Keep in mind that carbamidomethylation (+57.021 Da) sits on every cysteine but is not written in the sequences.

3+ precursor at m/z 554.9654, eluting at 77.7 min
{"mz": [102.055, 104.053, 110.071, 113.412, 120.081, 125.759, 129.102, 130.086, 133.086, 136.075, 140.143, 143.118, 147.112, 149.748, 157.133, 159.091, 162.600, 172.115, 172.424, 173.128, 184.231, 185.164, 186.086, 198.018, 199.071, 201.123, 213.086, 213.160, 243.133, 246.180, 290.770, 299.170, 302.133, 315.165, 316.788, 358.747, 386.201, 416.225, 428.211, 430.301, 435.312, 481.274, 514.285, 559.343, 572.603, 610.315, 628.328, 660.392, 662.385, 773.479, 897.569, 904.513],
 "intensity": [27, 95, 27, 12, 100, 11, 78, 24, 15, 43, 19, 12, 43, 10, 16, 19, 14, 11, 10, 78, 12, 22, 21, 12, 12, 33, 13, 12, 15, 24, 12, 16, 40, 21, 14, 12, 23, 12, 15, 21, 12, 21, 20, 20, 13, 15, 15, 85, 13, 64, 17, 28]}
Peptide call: TVNAIEMMITEALVK (very high, 99%)
Modified residues: none
Chemical formula: C72H127N17O23S2
Theoretical neutral mass: 1661.8732 Da
Precursor error: +0.7 ppm
Share of listed intensity explained: 63%
Cleavages seen: 11 of 14
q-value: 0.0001
Peak identities: y1 = 147.112, y2 = 246.180, y4 = 430.301, y5 = 559.343, y6 = 660.392, y7 = 773.479, y8 = 904.513, b2 = 201.123, b3 = 315.165, b4 = 386.201, b6 = 628.328, y1-H2O = 129.102, y1-NH3 = 130.086, b5-H2O = 481.274, b6-H2O = 610.315, a2 = 173.128, int LV-CO = 185.164, int NA = 186.086, int LV = 213.160, int IE = 243.133, int NAI = 299.170, int TEA = 302.133, int NAIE = 428.211, Imm-E = 102.055, Imm-M = 104.053

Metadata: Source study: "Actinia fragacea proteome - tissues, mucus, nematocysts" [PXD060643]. Material from Actinia fragacea was analysed. Sample conditions: material: nematocysts; extract: SDT buffer protein extract, trypsin digest. The enzyme used for digestion was trypsin. MS/MS acquired on Q Exactive HF.